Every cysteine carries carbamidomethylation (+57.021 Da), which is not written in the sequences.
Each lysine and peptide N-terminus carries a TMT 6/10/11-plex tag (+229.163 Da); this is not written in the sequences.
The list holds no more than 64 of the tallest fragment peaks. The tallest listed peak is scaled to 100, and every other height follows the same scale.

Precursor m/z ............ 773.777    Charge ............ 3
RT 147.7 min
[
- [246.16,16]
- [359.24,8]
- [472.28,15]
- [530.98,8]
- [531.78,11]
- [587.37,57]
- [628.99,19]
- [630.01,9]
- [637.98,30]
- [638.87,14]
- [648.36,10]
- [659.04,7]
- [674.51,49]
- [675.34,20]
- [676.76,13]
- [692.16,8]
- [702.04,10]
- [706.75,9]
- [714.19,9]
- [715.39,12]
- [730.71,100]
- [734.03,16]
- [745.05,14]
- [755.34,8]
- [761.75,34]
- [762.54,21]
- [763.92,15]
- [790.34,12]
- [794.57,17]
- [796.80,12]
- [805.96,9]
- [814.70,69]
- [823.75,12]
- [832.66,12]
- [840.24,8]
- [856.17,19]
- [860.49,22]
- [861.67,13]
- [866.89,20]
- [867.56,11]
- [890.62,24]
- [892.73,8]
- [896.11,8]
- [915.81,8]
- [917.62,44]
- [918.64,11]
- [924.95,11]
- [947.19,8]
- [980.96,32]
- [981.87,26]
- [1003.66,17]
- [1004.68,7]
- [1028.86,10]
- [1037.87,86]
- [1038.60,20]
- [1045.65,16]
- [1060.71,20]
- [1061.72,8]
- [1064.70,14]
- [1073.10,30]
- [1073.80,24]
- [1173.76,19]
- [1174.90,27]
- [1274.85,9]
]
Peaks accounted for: 246.16 is y2; 359.24 is y3; 587.37 is y5; 674.51 is y6; 860.49 is y8; 917.62 is y9; 1045.65 is y10; 659.04 is y13^2; 715.39 is y14^2; 890.62 is b6; 1003.66 is b7; 1060.71 is b8; 530.98 is b8^2; 1173.76 is b9; 1274.85 is b10; 637.98 is b10^2; 702.04 is b11^2; 730.71 is b12^2; 823.75 is b14^2; 980.96 is b17^2; 1037.87 is b18^2; 1073.10 is b19^2; 628.99 is b10-18^2; 814.70 is b14-18^2; 1028.86 is b18-18^2; 472.28 is y4 or b2-18; 915.81 is y18^2 or b16-18^2; 675.34 is y6 13C; 861.67 is y8 13C; 918.64 is y9 13C; 1004.68 is b7 13C; 1061.72 is b8 13C
Putative peptide: LFGETILGLTQGSVSDLLAR 0.99
Modified residues: only the fixed ones
Share of listed intensity explained: 64%
Cleavages seen: 12 of 19
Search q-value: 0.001
Protein match: Homeobox protein cut-like 1 (CUX1, P39880)
Protein positions: 1148-1167
Taxon: Homo sapiens
Measured neutral mass: 2318.309 Da

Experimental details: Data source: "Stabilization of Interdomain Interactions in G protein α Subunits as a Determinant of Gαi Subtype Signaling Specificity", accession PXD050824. In terms of species, the sample is from Homo sapiens. Proteolysis: trypsin. For these measurements the instrument was Orbitrap Fusion and fragmentation was done by CID. Expect fragment mass errors of up to 0.5 m/z.